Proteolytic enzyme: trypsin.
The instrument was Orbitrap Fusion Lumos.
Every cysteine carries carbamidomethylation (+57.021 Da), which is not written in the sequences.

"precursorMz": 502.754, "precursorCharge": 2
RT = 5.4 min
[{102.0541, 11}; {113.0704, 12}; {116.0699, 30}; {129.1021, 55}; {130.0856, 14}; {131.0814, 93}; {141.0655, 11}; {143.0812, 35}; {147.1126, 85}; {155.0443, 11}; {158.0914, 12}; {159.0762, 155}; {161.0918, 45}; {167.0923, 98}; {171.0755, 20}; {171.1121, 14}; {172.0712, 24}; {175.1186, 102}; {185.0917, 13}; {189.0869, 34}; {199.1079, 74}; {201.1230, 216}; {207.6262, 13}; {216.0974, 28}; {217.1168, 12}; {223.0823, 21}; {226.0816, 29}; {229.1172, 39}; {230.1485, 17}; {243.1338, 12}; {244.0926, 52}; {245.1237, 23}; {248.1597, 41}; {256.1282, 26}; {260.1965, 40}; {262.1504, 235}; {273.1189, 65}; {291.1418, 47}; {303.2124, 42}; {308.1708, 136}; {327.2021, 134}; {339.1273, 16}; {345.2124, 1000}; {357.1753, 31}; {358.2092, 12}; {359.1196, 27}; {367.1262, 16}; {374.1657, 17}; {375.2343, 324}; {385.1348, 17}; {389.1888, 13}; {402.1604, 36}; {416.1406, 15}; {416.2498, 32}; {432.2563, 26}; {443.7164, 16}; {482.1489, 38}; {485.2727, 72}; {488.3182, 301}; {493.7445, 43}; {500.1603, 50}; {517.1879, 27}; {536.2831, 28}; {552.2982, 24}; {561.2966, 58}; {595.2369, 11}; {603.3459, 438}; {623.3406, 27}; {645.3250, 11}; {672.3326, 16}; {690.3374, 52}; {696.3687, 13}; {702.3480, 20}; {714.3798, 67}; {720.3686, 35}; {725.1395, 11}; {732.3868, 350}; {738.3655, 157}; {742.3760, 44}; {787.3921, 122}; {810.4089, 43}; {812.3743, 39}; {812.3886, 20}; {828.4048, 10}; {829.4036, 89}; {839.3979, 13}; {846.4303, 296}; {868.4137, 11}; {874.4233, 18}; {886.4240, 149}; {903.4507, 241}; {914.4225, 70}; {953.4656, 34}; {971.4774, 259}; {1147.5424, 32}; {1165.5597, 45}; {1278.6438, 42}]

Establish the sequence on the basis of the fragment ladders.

Precursor record: m/z 502.754 | charge 2+ | neutral mass 1003.493 Da.

Series: y; read from: C-terminus; start: water plus a proton (19.018):
y1 175.1186: +156.1008 = R
y2 262.1504: +87.0318 = S
y3 375.2343: +113.0839 = L/I
y4 488.3182: +113.0839 = L/I
y5 603.3459: +115.0277 = D
y6 732.3868: +129.0409 = E
y7 846.4303: +114.0435 = N
y8 903.4507: +57.0204 = G
Difference between MH+ and the last y ion: 101.05 = T

In the b series, reading runs from the N-terminus and begins at a proton (1.007):
b2 159.0762: +158.0689 = a gap that fits A + S, or G + T (order open)
b3 273.1189: +114.0427 = N
b4 402.1604: +129.0415 = E
b5 517.1879: +115.0275 = D

The peptide matched here is TGNEDIISR; its mass is calculated as 1003.493 Da. The mass differences alone cannot distinguish L from I.

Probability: 99%
Interpreted peaks: 603.3459 is y5, 732.3868 is y6, 375.2343 is y3, 488.3182 is y4, 846.4303 is y7, 903.4507 is y8, 262.1504 is y2, 201.1230 is internal-IS, 159.0762 is b2, 886.4240 is y8-NH3, 175.1186 is y1, 131.0814 is a2, 829.4036 is y7-NH3, 714.3798 is y6-H2O, 273.1189 is b3, 244.0926 is internal-NE, 500.1603 is b5-NH3, 493.7445 is precursor-H2O++, 229.1172 is internal-DI, 812.3743 is b8-H2O, 402.1604 is b4, 226.0816 is internal-NE-H2O, 216.0974 is internal-NE-CO, 517.1879 is b5, 359.1196 is internal-NED, 172.0712 is internal-GN, 245.1237 is a3, 385.1348 is b4-NH3, 374.1657 is a4, 443.7164 is y8-NH3++, 416.1406 is internal-GNED, 358.2092 is y3-NH3, 158.0914 is y1-NH3, 141.0655 is b2-H2O, 102.0541 is Imm-E